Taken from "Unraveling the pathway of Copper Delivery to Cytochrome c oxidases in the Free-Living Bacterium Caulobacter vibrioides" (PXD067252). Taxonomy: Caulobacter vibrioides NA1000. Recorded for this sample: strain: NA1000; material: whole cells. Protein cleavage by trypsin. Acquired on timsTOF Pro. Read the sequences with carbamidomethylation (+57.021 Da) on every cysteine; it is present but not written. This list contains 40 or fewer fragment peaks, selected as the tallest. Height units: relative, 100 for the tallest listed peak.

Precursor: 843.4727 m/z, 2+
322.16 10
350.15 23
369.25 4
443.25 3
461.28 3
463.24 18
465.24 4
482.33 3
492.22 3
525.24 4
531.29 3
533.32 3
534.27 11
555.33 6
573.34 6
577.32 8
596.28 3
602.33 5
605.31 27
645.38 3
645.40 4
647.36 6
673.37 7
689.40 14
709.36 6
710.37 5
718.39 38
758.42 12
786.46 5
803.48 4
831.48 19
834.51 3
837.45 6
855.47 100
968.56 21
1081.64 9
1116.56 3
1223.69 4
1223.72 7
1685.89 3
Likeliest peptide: YWLAALIPGQNQAIK (prob. 99%)
Modified residues: none | Elemental formula: C80H124N20O20 | Theoretical neutral mass: 1684.9301 Da | Intensity explained: 74% | Protein: Membrane protein insertase YidC (yidC, B8H1E8) | Neutral mass: 1684.931 Da
Matched peaks: 322.16 a2, 350.15 b2, 369.25 int. LAAL, 463.24 b3, 534.27 b4, 573.34 y5, 577.32 a5, 596.28 int. PGQNQA, 605.31 b5, 718.39 b6, 758.42 y7, 831.48 b7, 855.47 y8, 968.56 y9, 1081.64 y10, 1223.72 y12